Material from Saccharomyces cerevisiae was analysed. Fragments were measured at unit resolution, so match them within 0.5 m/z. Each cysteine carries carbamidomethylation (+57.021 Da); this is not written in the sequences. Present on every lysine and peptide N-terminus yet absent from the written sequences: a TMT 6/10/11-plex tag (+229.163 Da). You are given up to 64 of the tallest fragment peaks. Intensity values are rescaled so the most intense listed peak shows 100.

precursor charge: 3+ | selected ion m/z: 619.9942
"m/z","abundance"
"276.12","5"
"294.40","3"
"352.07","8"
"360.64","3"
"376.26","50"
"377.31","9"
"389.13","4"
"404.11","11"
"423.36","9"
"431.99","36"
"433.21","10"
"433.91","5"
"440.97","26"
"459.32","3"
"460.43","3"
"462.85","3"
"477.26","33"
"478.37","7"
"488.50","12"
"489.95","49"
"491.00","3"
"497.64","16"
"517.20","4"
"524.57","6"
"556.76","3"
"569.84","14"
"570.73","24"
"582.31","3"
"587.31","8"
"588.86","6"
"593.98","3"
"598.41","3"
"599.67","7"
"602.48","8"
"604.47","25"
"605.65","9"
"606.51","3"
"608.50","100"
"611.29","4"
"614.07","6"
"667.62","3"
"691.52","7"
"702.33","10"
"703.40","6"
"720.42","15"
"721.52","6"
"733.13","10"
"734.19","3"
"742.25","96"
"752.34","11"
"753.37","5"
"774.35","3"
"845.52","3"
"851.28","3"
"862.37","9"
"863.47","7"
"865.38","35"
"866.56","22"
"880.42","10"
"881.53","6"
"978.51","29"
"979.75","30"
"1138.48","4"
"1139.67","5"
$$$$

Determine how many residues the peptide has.
Residue count: 11.

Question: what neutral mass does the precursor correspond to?
1856.961 Da = 3 × (m/z − 1.00728).

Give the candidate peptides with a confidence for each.
ETYEIICDQTK
ID confidence: 0.99

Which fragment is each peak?
742.25 -> b10²⁺ | 376.26 -> y1 | 489.95 -> b6²⁺ | 865.38 -> b5 | 477.26 -> y2 | 978.51 -> b6 | 440.97 -> y5²⁺ | 866.56 -> b5 iso1 | 497.64 -> y6²⁺ | 720.42 -> y4 | 569.84 -> b7²⁺ | 752.34 -> b4 | 702.33 -> y4-H2O | 880.42 -> y5 | 862.37 -> y5-H2O | 377.31 -> y1 iso1 | 587.31 -> y3-H2O | 478.37 -> y2 iso1 | 881.53 -> y5 iso1 | 721.52 -> y4 iso1 | 753.37 -> b4 iso1 | 1138.48 -> b7 | 459.32 -> y2-H2O | 360.64 -> y4²⁺

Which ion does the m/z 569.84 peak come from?
The peak at m/z 569.84 is b7²⁺: the first 7 residues (ETYEIIC), charge 2+.

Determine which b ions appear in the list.
b4, b5, b6, b7 and b10.

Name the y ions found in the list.
y1, y2, y4, y5 and y6.

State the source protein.
Exosome complex component RRP43 (RRP43, P25359), residues 270 to 280.